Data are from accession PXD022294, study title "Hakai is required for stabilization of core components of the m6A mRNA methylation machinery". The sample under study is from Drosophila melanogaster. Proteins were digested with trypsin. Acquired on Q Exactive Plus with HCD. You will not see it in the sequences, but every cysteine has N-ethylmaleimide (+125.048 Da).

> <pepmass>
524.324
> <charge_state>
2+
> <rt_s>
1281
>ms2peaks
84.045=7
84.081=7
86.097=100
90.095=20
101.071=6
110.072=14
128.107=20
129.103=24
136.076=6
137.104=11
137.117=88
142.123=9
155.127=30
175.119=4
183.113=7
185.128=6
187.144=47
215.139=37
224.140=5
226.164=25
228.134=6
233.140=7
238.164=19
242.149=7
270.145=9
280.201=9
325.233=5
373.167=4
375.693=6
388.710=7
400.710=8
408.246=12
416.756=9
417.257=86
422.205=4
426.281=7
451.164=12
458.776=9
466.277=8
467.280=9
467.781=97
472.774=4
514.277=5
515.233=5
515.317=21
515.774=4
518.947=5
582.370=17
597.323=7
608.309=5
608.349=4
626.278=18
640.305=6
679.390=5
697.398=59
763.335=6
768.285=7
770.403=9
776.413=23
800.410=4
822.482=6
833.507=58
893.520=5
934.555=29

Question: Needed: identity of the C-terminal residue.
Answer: It is lysine (K).

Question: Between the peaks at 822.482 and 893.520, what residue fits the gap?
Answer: The gap comes to 71.038. The residue that fits is alanine (A), residue mass 71.037.

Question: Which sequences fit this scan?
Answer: ITK(+8)DGVTVAK(+8), 99%

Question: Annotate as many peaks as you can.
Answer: 86.097 Imm-L/I; 137.117 y1-18; 155.127 y1; 187.144 a2; 215.139 b2; 226.164 y2; 238.164 internal TK(+8); 325.233 y3; 417.257 y8^2; 426.281 y4; 458.776 y9-18^2; 466.277 b4; 467.781 y9^2; 515.317 prec-18^2; 582.370 y6; 679.390 y7-18; 697.398 y7; 822.482 b8; 833.507 y8; 893.520 b9; 934.555 y9

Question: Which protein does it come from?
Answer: Heat shock protein 60A (Hsp60A, O02649), residues 69 to 78 (other genes whose proteins hold it: 1).

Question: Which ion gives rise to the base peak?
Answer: m/z 86.097 is assigned as Imm-L/I, that is, the immonium ion of leucine or isoleucine.

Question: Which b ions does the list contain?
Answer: b2, b4, b8 and b9.